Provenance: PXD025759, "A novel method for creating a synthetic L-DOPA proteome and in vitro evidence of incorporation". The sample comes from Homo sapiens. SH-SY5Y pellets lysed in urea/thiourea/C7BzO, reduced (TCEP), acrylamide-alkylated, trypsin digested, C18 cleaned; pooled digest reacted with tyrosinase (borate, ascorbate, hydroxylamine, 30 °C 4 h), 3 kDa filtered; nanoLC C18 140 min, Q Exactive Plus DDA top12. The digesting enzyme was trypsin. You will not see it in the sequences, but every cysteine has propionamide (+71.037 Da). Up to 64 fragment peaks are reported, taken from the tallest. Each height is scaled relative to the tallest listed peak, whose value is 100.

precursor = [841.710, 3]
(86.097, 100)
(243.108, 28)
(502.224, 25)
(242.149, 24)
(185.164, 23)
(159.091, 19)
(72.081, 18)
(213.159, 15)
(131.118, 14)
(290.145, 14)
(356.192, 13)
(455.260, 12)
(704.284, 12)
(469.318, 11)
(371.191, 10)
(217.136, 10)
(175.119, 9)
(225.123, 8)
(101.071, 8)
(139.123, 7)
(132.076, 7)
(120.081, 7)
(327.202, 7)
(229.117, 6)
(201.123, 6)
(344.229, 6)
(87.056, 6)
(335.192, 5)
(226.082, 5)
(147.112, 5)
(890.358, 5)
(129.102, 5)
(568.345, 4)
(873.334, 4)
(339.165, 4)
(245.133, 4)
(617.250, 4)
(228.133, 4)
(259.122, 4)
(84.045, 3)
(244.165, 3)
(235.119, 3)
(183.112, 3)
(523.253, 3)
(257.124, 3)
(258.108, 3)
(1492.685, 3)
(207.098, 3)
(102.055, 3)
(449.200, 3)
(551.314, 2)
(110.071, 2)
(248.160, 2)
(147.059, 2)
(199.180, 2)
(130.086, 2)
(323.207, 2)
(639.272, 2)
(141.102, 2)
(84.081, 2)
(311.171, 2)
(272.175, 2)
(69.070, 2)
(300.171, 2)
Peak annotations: {"175.119": "y1", "290.145": "y2", "502.224": "y4", "617.250": "y5", "704.284": "y6", "890.358": "y7", "242.149": "b2", "371.191": "b3", "873.334": "y7-NH3", "225.123": "b2-NH3", "201.123": "internal EV-CO", "229.117": "internal EV", "235.119": "internal PH", "258.108": "internal QE", "272.175": "internal LW-CO", "300.171": "internal LW", "72.081": "Imm-V", "84.045": "Imm-E-H2O", "86.097": "Imm-L/I", "101.071": "Imm-Q", "102.055": "Imm-E", "110.071": "Imm-H", "159.091": "Imm-W"}
Proposed sequence: LQEVPHEGPMCDLLWSDPDDR
Assignment confidence: 90%
Elemental formula: C108H163N29O37S2 | Calculated mass: 2522.1206 Da | Order taken from the database: L1-Q2, V4-L14, P18-D19
Looks chimeric with: VINQILTEMDGMSTK [z=2] - y1 147.112, b2 213.159, y2 248.160, b3 327.202, y3 335.192, b4 455.260, y5 523.253, b5 568.345